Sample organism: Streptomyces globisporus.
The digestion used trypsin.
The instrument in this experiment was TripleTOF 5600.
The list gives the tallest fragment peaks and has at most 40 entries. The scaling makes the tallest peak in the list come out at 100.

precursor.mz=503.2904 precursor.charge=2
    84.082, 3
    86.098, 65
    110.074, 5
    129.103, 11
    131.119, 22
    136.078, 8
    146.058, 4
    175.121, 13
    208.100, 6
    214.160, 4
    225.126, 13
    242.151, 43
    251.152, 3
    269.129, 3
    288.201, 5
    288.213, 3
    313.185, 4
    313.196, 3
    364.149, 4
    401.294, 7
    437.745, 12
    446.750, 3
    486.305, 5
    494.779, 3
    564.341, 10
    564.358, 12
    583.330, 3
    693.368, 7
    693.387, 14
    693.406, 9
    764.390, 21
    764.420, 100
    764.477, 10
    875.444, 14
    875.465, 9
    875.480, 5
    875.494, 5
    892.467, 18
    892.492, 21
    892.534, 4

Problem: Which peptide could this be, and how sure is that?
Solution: {"IQAEYLLR": "confident"}

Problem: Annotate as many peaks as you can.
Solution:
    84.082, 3 [unassigned]
    86.098, 65 [L/I immonium]
    110.074, 5 [unassigned]
    129.103, 11 [unassigned]
    131.119, 22 [unassigned]
    136.078, 8 [Y immonium]
    146.058, 4 [unassigned]
    175.121, 13 [y1]
    208.100, 6 [unassigned]
    214.160, 4 [unassigned]
    225.126, 13 [b2-NH3]
    242.151, 43 [b2]
    251.152, 3 [unassigned]
    269.129, 3 [unassigned]
    288.201, 5 [y2]
    288.213, 3 [unassigned]
    313.185, 4 [b3]
    313.196, 3 [unassigned]
    364.149, 4 [int(AEY)]
    401.294, 7 [y3]
    437.745, 12 [y7-H2O 2+]
    446.750, 3 [y7 2+]
    486.305, 5 [unassigned]
    494.779, 3 [prec-NH3 2+]
    564.341, 10 [unassigned]
    564.358, 12 [y4]
    583.330, 3 [unassigned]
    693.368, 7 [unassigned]
    693.387, 14 [y5]
    693.406, 9 [unassigned]
    764.390, 21 [unassigned]
    764.420, 100 [y6]
    764.477, 10 [unassigned]
    875.444, 14 [unassigned]
    875.465, 9 [y7-NH3]
    875.480, 5 [unassigned]
    875.494, 5 [unassigned]
    892.467, 18 [unassigned]
    892.492, 21 [y7]
    892.534, 4 [unassigned]

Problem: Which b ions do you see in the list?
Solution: b2 and b3.

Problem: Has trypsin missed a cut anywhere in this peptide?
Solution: No missed cleavages.

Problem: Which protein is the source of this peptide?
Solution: ATP-dependent Clp protease proteolytic subunit (clpP, A0A2U8NSF6), residues 139 to 146.

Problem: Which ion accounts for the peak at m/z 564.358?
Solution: The annotation at m/z 564.358 is y4, which stands for the last 4 residues (YLLR), charge 1+.